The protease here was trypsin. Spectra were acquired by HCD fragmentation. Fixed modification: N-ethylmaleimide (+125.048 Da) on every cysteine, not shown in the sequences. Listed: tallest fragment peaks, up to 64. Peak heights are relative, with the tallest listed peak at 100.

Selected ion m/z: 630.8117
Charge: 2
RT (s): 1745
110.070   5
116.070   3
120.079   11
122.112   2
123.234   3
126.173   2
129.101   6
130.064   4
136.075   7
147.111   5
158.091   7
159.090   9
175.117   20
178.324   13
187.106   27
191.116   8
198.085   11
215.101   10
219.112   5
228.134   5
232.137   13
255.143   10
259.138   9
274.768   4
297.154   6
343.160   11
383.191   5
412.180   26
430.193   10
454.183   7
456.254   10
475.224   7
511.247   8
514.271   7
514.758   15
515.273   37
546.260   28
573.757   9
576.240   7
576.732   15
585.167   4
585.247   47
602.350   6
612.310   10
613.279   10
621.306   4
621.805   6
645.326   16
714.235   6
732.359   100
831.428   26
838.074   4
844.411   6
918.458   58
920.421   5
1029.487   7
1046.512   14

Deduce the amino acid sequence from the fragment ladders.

Precursor at m/z 630.8117 and 2+, hence neutral mass 1259.609 Da.

From a start of water plus a proton (19.018), the y ions read from the C-terminal end:
y1 175.117: +156.099 = R
y2 232.137: +57.020 = G
y4 475.224: +243.087 = a mass that would fit D + Q, or E + N, or G + W
y5 546.260: +71.036 = A
y6 645.326: +99.066 = V
y7 732.359: +87.033 = S
y8 831.428: +99.069 = V
y9 918.458: +87.030 = S
y10 1046.512: +128.054 = Q
Delta (MH+ - last y): 214.10 = a mass that would fit D + V

b ions, from the N-terminus, starting at a proton (1.007):
b2 215.101: +214.094 = a mass that would fit D + V
b3 343.160: +128.059 = Q
b4 430.193: +87.033 = S
b 1029.487: +599.294 = residues not identified by this step
Subtract the last b ion from the whole peptide (MH+, less water): 213.12 = a mass that would fit G + R, or N + V

That gives <214.094>QSVSVA<243.087>GR; these steps do not settle the rest.

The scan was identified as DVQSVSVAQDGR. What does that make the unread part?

DV weighs 214.095, for the gap of 214.094.
QD weighs 243.086, for the gap of 243.087.
Its calculated mass is 1259.611 Da, and the precursor gives 1259.609.

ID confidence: firm
Explained peaks: 158.091: y1-NH3 | 175.117: y1 | 187.106: a2 | 215.101: b2 | 228.134: int. VQ | 232.137: y2 | 343.160: b3 | 412.180: b4-H2O | 430.193: b4 | 475.224: y4 | 511.247: b5-H2O | 514.758: y10-H2O 2+ | 546.260: y5 | 621.805: parent-H2O 2+ | 645.326: y6 | 732.359: y7 | 831.428: y8 | 918.458: y9 | 1029.487: b10 | 1046.512: y10